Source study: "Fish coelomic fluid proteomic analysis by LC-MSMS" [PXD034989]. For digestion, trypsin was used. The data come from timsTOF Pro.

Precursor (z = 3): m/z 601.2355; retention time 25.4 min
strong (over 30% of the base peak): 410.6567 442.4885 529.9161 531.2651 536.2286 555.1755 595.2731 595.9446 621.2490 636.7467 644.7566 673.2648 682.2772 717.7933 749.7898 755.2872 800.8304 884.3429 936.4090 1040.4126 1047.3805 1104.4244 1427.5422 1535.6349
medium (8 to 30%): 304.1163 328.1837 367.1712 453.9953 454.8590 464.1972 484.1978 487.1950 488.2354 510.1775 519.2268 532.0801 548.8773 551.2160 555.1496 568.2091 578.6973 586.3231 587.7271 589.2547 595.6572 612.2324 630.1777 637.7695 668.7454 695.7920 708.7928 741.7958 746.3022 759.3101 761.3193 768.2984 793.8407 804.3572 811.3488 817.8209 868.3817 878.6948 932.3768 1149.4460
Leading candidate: DSTAGEHGEYC[Carbamidomethyl]WSM[Oxidation]R (99%)
Chemical formula: C73H104N22O28S2; Calculated monoisotopic mass: 1800.6832 Da; Error: +0.8 ppm; Matched intensity: 37%; Observed mass: 1800.685 Da
Fragment matches: y(4) at 595.27, y(8) at 1104.42, y(9)++ at 621.25, y(11) at 1427.54, y(12)++ at 749.79, b(3) at 304.12, b(8) at 755.29, b(9) at 884.34, b(10) at 1047.38, y(4)-CH4SO at 531.27, y(9)-H2O++ at 612.23, y(12)-CH4SO++ at 717.79, y(13)-CH4SO at 1535.63, internal HGEY at 487.20, internal YC[Carbamidomethyl]W at 510.18